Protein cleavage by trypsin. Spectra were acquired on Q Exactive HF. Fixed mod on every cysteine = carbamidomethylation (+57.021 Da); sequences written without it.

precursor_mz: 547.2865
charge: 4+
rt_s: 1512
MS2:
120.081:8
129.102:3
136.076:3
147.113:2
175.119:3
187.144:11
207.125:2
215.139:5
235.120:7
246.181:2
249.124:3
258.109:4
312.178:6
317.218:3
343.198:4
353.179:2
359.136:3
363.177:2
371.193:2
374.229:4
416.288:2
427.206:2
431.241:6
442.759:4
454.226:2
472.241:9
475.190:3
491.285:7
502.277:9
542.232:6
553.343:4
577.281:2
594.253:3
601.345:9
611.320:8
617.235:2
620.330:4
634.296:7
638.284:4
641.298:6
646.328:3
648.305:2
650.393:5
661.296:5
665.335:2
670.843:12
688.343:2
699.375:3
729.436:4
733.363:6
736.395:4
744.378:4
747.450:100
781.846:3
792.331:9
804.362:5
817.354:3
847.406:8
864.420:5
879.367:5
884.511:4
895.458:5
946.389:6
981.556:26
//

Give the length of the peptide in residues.
19 residues in total.

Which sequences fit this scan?
- TLQEINFTEEPHPPHVAVK (almost certain, 99%)

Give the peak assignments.
120.08 -> immonium F; 129.10 -> y1-H2O; 147.11 -> y1; 187.14 -> a2; 207.13 -> internal-PH-CO; 215.14 -> b2; 235.12 -> internal-PH; 246.18 -> y2; 249.12 -> internal-FT; 258.11 -> internal-QE; 317.22 -> y3; 343.20 -> b3; 353.18 -> internal-LQE-H2O; 371.19 -> internal-LQE; 374.23 -> y7++; 416.29 -> y4; 431.24 -> internal-PPHV; 442.76 -> y8++; 454.23 -> b4-H2O; 472.24 -> b4; 491.29 -> y9++; 502.28 -> internal-PPHVA; 553.34 -> y5; 601.35 -> internal-PPHVAV; 611.32 -> y11-H2O++; 620.33 -> y11++; 650.39 -> y6; 670.84 -> y12++; 699.38 -> b6; 744.38 -> y13++; 747.45 -> y7; 884.51 -> y8; 981.56 -> y9
Likely co-fragmented peptide: LM(+15.99)QAHGYIGDFEYVDDHR, charge 4, m/z 546.25; its peaks: 175.12 -> y1; 312.18 -> y2; 427.21 -> y3; 542.23 -> y4; 641.30 -> y5; 804.36 -> y6